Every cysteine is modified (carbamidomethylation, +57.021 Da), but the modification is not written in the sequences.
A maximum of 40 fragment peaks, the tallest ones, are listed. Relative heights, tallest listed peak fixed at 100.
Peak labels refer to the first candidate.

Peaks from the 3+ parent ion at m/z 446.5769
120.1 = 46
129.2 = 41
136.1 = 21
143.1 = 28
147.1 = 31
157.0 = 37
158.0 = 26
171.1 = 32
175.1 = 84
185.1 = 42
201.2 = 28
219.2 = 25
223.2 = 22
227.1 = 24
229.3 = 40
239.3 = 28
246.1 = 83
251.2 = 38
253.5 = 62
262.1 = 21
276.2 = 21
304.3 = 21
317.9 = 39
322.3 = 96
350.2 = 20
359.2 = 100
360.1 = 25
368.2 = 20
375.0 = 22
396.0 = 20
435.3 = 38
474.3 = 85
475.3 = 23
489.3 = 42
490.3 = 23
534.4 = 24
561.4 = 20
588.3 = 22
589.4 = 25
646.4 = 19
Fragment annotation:
m/z 359.2: y3
m/z 322.3: b3
m/z 474.3: y4
m/z 175.1: y1
m/z 246.1: y2
m/z 185.1: b2
m/z 435.3: b4
m/z 157.0: a2 or y1-H2O
m/z 360.1: y3 iso1
m/z 534.4: b5
m/z 475.3: y4 iso1
m/z 304.3: b3-H2O
Best hit: ALHLVDNTDIAR
How sure: 99%
Elemental formula: C57H96N18O19
Theoretical neutral mass: 1336.7099 Da
Intensity explained: 45%
Source protein: Formate hydrogenlyase subunit 2 (hycB, P0AAK1)
Protein's organism: Escherichia coli

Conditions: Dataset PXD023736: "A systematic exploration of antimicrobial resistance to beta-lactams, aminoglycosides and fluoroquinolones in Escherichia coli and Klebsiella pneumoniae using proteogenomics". Sample origin: Escherichia coli. Proteins were subjected to digestion with trypsin. Mass spectrometer Orbitrap Fusion Lumos, fragmentation HCD. Expect fragment mass errors of up to 0.5 m/z.